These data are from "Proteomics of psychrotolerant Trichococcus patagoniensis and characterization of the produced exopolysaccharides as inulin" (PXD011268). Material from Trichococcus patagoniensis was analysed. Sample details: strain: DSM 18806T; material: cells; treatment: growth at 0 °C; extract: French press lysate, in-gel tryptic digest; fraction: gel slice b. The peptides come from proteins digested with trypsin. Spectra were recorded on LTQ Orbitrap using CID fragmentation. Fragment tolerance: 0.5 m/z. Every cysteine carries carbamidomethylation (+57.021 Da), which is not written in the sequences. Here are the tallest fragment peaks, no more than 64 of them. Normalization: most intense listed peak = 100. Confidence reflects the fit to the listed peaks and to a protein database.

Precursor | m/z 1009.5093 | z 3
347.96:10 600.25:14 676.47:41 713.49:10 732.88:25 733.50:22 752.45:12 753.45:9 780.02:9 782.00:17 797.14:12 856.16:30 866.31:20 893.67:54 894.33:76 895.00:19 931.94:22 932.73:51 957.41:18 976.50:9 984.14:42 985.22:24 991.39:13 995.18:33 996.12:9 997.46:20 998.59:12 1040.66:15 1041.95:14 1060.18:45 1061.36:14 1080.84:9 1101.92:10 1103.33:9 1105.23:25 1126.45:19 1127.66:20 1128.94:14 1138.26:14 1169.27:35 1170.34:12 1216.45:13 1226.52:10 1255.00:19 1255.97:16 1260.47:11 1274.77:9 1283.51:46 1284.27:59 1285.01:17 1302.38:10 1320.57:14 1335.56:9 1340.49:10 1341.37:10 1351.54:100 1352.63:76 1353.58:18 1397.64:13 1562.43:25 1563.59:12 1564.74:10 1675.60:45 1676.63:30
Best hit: TMDIGGDKELPYLELPKEMNPFLGYR
Confidence in the match: firm
Modifications: none
Molecular formula: C137H212N32O41S2
Theoretical neutral mass: 3025.4929 Da
Intensity explained: 62%
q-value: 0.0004
Protein's organism: Trichococcus patagoniensis
Precursor neutral mass: 3025.506 Da
Labelled peaks: 347.96 b3, 676.47 y11++, 732.88 y12++, 752.45 y6, 782.00 b14++, 797.14 y13++, 856.16 y22+++, 866.31 y7, 893.67 y23+++, 984.14 y16++, 997.46 y8, 998.59 y8 iso1, 1040.66 y17++, 1060.18 b10, 1061.36 b10 iso1, 1080.84 b19++, 1105.23 y18++, 1126.45 y9, 1128.94 b20-H2O++, 1138.26 b20++, 1169.27 y19++, 1226.52 y20++, 1255.00 y21++, 1260.47 b22++, 1283.51 y22++, 1302.38 b12-H2O, 1320.57 b12, 1340.49 y23++, 1351.54 y11, 1352.63 y11 iso1, 1397.64 y24++, 1562.43 b14, 1563.59 b14 iso1, 1675.60 b15, 1676.63 b15 iso1